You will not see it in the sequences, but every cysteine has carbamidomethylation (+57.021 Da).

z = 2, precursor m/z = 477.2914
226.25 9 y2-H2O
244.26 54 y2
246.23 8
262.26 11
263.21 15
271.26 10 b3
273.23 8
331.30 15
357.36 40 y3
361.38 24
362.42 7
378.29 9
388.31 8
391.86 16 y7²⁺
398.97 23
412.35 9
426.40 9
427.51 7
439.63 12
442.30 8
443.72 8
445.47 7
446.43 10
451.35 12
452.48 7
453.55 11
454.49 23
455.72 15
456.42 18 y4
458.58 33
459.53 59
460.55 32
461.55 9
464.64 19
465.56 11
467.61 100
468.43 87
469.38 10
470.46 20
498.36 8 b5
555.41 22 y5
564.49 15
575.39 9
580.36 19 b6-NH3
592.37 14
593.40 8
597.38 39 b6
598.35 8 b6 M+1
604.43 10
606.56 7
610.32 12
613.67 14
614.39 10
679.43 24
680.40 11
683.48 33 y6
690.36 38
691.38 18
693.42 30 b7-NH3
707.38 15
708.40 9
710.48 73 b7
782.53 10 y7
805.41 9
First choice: GNVQVVIPK, probability 99%
PTMs: none
Elemental formula: C43H76N12O12
Monoisotopic mass: 952.5706 Da
Mass error: -2.4 ppm
Share of listed intensity explained: 31%
Cleavages seen: 6 of 8
Observed mass: 952.568 Da
Residues the ladder does not order: G1-N2, P8-K9

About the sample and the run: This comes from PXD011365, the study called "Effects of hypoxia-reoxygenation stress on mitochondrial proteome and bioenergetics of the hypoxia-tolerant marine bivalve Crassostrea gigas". Organism(s): Magallana gigas. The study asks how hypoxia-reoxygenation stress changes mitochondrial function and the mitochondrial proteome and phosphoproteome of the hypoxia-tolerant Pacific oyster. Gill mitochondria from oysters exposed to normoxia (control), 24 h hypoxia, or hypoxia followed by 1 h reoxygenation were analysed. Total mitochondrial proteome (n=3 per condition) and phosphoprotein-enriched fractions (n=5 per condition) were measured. The protease here was trypsin. Expect fragment mass errors of up to 0.5 m/z.